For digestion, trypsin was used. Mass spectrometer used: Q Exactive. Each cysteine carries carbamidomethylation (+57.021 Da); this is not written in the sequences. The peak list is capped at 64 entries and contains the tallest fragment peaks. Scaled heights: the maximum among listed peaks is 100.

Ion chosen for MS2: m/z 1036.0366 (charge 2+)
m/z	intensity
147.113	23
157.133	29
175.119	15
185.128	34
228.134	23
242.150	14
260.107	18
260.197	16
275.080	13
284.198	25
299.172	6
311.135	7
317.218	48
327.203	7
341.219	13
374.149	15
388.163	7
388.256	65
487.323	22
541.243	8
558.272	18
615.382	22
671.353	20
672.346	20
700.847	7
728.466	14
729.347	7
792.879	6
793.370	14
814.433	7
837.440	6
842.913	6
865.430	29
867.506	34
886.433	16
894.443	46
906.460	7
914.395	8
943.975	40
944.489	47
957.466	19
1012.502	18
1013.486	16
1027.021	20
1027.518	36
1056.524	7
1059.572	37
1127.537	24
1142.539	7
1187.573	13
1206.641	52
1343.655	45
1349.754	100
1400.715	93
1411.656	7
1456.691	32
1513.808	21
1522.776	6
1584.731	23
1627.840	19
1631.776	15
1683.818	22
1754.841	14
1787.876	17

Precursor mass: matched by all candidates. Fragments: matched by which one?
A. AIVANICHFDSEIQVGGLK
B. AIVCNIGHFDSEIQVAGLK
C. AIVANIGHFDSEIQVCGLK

(B)
Count of matched b and y ions: 9 for A, 28 for B and 9 for C.

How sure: confident
Peaks accounted for: 147.11 (y1) | 157.13 (a2) | 185.13 (b2) | 228.13 (int(NI)) | 242.15 (int(IQ)) | 260.11 (int(VC)) | 260.20 (y2) | 275.08 (int(CN)) | 284.20 (b3) | 299.17 (int(QVA)) | 317.22 (y3) | 341.22 (int(IQV)) | 374.15 (int(VCN)) | 388.16 (int(CNI)) | 388.26 (y4) | 487.32 (y5) | 541.24 (b5-NH3) | 558.27 (b5) | 615.38 (y6) | 671.35 (b6) | 672.35 (y12++) | 728.47 (y7) | 792.88 (b14++) | 814.43 (y15++) | 837.44 (a8) | 865.43 (b8) | 894.44 (y16++) | 943.98 (y17++) | 1012.50 (b9) | 1027.02 (parent-H2O++) | 1027.52 (parent-NH3++) | 1059.57 (y10) | 1127.54 (b10) | 1206.64 (y11) | 1400.72 (y13) | 1456.69 (b13) | 1513.81 (y14) | 1627.84 (y15) | 1683.82 (b15) | 1754.84 (b16) | 1787.88 (y16)